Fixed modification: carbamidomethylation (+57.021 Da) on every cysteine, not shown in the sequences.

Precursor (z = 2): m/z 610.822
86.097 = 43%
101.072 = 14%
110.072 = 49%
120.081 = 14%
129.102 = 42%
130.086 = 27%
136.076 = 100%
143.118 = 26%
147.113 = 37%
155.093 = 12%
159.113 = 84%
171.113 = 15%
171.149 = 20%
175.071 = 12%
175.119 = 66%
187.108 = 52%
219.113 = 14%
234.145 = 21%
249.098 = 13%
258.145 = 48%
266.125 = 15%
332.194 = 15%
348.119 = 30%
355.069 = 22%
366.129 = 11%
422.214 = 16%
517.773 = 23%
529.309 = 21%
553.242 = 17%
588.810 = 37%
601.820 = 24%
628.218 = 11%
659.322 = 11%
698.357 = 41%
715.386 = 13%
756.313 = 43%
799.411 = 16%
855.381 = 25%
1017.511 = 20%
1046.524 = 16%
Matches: {"SVAFTPTRGER": "90%"}
PTMs: none | Monoisotopic mass: 1219.6309 Da | Intensity explained: 37%
Fragment matches: imm F 120.08, a2 159.11, y1 175.12, b2 187.11, b3 258.15, y9 2+ 517.77, prec-H2O 2+ 601.82, y6-NH3 698.36, y6 715.39, y7-NH3 799.41, y9-NH3 1017.51, b10 1046.52

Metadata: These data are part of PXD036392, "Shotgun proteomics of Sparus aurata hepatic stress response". Species of origin: Sparus aurata. The peptides come from proteins digested with trypsin. The mass spectrometer was Q Exactive.